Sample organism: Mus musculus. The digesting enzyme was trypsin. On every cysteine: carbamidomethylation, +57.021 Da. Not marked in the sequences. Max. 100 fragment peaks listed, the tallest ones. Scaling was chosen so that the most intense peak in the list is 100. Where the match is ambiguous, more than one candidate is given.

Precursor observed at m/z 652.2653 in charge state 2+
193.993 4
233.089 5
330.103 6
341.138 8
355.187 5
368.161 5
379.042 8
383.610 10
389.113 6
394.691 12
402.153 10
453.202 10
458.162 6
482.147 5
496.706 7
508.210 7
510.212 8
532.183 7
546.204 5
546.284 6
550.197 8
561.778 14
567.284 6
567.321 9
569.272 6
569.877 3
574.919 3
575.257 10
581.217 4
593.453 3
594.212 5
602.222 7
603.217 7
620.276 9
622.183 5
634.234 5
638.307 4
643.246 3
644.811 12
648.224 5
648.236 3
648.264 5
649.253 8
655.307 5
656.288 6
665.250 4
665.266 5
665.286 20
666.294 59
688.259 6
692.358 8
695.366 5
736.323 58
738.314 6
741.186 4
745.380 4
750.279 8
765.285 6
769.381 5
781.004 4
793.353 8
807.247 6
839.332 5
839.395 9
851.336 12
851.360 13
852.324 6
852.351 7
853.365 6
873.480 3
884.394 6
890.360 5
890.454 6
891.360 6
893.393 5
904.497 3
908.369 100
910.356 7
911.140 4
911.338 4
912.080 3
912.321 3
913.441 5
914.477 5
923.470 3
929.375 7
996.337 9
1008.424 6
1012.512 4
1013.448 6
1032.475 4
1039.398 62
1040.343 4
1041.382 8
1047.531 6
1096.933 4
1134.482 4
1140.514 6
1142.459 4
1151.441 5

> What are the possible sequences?
YTMGDAPDYDR
Match confidence: firm

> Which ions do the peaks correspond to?
a3: 368.16
y3: 453.20
b5-H2O: 550.20
y5-NH3: 648.26
y5: 665.29
y6: 736.32
b8: 851.34
y7: 851.36
y8-H2O: 890.36
y8-NH3: 891.36
y8: 908.37
y9: 1039.40

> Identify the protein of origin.
Glutathione S-transferase Mu 4 (Gstm4, Q8R5I6), residues 33 to 43 (shared; other genes: 2).

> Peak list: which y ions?
y3, y5, y6, y7, y8 and y9.